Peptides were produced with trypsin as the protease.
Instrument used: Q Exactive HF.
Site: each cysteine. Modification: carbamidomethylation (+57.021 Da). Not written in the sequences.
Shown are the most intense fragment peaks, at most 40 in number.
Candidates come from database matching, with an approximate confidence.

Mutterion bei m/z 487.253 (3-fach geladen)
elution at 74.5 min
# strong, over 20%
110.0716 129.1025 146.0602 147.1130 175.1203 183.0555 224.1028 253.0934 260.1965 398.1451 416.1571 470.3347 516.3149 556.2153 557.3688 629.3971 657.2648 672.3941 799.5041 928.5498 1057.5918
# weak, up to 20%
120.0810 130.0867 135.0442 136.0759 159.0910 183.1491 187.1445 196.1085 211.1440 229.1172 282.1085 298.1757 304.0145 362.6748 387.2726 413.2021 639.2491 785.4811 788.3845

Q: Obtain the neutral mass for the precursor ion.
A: Taking the proton mass 1.00728 off the m/z and then multiplying by 3 gives 1458.737 Da.

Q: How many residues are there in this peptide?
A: Peptide length = 13 residues.

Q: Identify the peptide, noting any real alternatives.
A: HDYASTIDSPLLK
Chance of being right: 99%

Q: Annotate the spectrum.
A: 110.0716 is imm H | 129.1025 is y1-H2O | 130.0867 is y1-NH3 | 136.0759 is imm Y | 147.1130 is y1 | 187.1445 is y3++ | 253.0934 is b2 | 260.1965 is y2 | 298.1757 is int. SPL | 398.1451 is b3-H2O | 413.2021 is int. IDSP | 416.1571 is b3 | 470.3347 is y4 | 556.2153 is b5-H2O | 557.3688 is y5 | 657.2648 is b6-H2O | 672.3941 is y6 | 785.4811 is y7

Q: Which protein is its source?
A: NADH dehydrogenase subunit F (HCBAA847_0673, A0AAI8MN07), residues 202 to 214.